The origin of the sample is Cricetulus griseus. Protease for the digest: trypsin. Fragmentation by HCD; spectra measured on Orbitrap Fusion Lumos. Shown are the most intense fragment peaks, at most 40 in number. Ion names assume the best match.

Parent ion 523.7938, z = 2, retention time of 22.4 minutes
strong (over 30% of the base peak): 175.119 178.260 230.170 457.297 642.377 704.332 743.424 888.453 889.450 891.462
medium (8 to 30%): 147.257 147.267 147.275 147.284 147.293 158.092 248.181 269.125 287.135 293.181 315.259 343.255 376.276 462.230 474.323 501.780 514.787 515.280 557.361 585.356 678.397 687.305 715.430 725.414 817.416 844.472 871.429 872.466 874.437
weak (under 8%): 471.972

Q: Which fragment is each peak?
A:
* 230.170 = whole tag
* 175.119 = y1
* 704.332 = y6
* 642.377 = b4
* 743.424 = b5
* 457.297 = b2
* 343.255 = b1
* 585.356 = b3
* 715.430 = a5
* 315.259 = a1
* 872.466 = b6
* 158.092 = y1-NH3
* 515.280 = parent-NH3^2
* 844.472 = a6
* 687.305 = y6-NH3
* 725.414 = b5-H2O
* 514.787 = parent-H2O^2
* 287.135 = y2-NH3
* 557.361 = a3
* 462.230 = y4

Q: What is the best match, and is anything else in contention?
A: [+229.1629]-LNQGTER
Probability: 99%
Also possible: n/a

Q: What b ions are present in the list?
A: b1, b2, b3, b4, b5 and b6.

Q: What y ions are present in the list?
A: y1, y4 and y6.

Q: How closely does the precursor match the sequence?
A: Theoretical m/z 523.7932; mass error +1.1 ppm.

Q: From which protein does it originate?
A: NADPH--hemoprotein reductase (H671_4g12242, A0A061I6Y1), residues 482 to 488 (not unique: other genes encoding it, 1).